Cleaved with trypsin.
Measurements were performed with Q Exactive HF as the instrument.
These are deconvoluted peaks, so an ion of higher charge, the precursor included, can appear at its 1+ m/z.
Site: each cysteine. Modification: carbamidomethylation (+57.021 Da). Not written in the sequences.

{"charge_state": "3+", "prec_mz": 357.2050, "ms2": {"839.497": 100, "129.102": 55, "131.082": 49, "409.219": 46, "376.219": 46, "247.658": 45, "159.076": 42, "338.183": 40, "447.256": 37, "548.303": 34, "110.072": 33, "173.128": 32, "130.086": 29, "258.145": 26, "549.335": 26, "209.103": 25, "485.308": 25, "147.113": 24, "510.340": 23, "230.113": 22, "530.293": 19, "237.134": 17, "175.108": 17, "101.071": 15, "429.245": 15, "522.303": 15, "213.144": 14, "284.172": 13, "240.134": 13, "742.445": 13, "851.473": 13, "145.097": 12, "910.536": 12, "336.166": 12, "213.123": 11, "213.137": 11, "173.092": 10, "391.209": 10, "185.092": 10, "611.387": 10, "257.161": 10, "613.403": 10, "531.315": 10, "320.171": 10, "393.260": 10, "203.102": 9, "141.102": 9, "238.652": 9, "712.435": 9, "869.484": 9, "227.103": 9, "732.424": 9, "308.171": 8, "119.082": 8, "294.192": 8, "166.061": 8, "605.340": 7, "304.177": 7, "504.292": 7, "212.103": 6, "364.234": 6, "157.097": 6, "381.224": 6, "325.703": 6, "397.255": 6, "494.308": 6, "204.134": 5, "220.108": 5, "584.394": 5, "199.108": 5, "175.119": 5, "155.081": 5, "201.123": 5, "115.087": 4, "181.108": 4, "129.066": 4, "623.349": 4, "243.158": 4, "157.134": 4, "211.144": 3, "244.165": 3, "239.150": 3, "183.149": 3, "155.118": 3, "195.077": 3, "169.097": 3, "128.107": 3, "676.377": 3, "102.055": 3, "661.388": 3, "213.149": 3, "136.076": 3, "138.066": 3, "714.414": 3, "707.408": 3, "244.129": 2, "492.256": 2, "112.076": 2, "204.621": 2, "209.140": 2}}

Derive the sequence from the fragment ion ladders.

The neutral mass of the precursor (m/z 357.2050, 3+) is 1068.593 Da.

Here is the y series, read from the C-terminus and starting from water plus a proton (19.018):
y1 147.113: +128.095 = K
y3 376.219: +229.106 = a gap, perhaps Q + T
y4 447.256: +71.037 = A
y5 548.303: +101.047 = T
y6 661.388: +113.085 = L/I
y7 732.424: +71.036 = A
y8 869.484: +137.060 = H
Gap between the last y ion and the whole peptide (MH+): 200.12 = a gap, perhaps L/I + S, or T + V

b ladder, read from the N-terminal end, beginning with a proton (1.007):
b2 201.123: +200.116 = a gap, perhaps L/I + S, or T + V
b3 338.183: +137.060 = H
b4 409.219: +71.036 = A
b5 522.303: +113.084 = L/I
b6 623.349: +101.046 = T

These singly charged ions give only part of the sequence: [200.116 Da]HALTA[229.106 Da]K. L stands for leucine or isoleucine, which have the same mass.

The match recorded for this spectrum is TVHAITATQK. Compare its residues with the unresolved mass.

- TV: calculated 200.116, observed 200.116
- TQ: calculated 229.106, observed 229.106
Calculated mass 1068.593 Da; observed 1068.593 Da.

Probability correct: 99%
Identified fragments: 147.11 y1+ | 376.22 y3+ | 447.26 y4+ | 548.30 y5+ | 661.39 y6+ | 732.42 y7+ | 869.48 y8+ | 201.12 b2+ | 338.18 b3+ | 409.22 b4+ | 522.30 b5+ | 623.35 b6+ | 129.10 y1-H2O+ | 130.09 y1-NH3+ | 257.16 y2-H2O+ | 258.15 y2-NH3+ | 429.25 y4-H2O+ | 530.29 y5-H2O+ | 714.41 y7-H2O+ | 851.47 y8-H2O+ | 320.17 b3-H2O+ | 391.21 b4-H2O+ | 504.29 b5-H2O+ | 605.34 b6-H2O+ | 676.38 b7-H2O+ | 173.13 a2+ | 381.22 a4+ | 494.31 a5+ | 308.17 int VHA | 101.07 Imm-Q | 110.07 Imm-H